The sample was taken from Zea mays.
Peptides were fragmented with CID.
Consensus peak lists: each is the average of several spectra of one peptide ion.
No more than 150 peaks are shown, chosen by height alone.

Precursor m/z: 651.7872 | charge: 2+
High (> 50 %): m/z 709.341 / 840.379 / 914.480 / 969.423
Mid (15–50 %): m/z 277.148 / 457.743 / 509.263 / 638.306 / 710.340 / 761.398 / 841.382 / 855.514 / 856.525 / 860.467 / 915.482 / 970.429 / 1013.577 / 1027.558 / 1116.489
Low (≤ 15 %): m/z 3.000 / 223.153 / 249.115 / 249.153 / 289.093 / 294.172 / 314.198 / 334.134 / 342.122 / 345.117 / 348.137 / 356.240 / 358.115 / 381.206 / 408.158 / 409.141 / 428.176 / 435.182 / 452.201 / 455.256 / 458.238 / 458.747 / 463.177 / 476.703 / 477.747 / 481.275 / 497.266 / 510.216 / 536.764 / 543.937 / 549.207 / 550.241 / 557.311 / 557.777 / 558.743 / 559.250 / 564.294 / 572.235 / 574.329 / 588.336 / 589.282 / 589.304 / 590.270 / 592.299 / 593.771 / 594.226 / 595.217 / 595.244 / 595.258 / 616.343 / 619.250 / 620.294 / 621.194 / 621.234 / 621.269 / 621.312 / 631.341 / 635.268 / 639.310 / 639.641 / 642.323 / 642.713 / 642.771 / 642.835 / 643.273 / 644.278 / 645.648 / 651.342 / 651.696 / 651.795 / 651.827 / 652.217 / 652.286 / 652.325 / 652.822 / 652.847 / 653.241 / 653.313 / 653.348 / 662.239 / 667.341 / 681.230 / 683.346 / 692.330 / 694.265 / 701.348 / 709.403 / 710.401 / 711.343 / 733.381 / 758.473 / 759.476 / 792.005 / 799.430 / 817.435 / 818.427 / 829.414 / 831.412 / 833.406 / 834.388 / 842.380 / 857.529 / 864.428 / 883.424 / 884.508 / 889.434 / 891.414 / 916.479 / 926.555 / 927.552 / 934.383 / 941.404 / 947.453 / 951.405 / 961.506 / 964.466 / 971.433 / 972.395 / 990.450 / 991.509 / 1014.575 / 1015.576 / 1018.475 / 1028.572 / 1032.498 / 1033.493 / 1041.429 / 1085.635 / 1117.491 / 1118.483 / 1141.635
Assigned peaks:
294.172 → y2 +FK
381.206 → y3 +S
509.263 → y4 +Q
638.306 → y5 +E
709.341 → y6 +A
840.379 → y7 +M
969.423 → y8 +E
1116.489 → y9 +F
558.743 → y9²⁺
334.134 → b3 +GEF
463.177 → b4 +E
594.226 → b5 +M
277.148 → y2-NH3
620.294 → y5-H2O
621.269 → y5-NH3
951.405 → y8-H2O
476.703 → y8-NH3²⁺
550.241 → y9-NH3²⁺
435.182 → a4
642.771 → parent-H2O²⁺
408.158 → internal-FEM
559.250 → y9²⁺ M+1
639.310 → y5 M+1
643.273 → parent-H2O²⁺ M+1
710.340 → y6 M+1
711.343 → y6 M+2
841.382 → y7 M+1
842.380 → y7 M+2
970.429 → y8 M+1
971.433 → y8 M+2
1117.491 → y9 M+1
1118.483 → y9 M+2
Possible sequences:
1. GEFEMAEQSFK	0.99
Modifications: none
Theoretical neutral mass: 1301.5598 Da
Intensity explained: 40%
Stretches of unproven order: G1-E2, F10-K11